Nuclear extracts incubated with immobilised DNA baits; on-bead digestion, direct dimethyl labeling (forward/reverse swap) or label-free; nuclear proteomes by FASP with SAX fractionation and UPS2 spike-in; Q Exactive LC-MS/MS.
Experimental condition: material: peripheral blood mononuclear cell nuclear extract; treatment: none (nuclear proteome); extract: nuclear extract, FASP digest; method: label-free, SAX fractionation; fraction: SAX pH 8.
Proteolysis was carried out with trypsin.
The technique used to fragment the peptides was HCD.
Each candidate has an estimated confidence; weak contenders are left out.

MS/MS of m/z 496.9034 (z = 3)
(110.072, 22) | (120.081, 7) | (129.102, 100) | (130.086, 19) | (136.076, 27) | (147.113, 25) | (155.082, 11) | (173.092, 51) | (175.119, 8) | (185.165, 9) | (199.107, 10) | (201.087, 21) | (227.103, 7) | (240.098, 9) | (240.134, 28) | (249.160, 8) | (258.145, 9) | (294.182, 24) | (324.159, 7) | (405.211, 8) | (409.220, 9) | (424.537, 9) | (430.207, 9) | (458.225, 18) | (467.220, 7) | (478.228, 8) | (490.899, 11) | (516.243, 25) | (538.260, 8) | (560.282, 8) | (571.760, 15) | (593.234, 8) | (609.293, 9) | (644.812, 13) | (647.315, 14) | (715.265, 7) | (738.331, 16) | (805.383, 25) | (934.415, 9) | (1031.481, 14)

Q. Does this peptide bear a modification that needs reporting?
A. No modification to report.

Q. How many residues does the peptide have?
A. Length: 13 residues.

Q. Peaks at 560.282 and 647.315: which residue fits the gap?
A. Taking the difference yields 87.033, in agreement with serine (S), residue mass 87.032.

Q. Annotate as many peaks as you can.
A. H immonium (110.07), F immonium (120.08), y1-H2O (129.10), y1-NH3 (130.09), y1 (147.11), a2 (173.09), int(EP-CO) (199.11), b2 (201.09), int(EP) (227.10), int(EK-H2O) (240.13), int(EK) (258.15), y2 (294.18), y5 2+ (324.16), y3-H2O (405.21), y11 3+ (430.21), b4 (458.23), parent-H2O 3+ (490.90), y9 2+ (516.24), y4 (560.28), y10-H2O 2+ (571.76), y11 2+ (644.81), y5 (647.32), y7 (805.38), y9 (1031.48)

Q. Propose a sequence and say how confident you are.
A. AEKEPEGTSHEFK
Estimated confidence: 0.99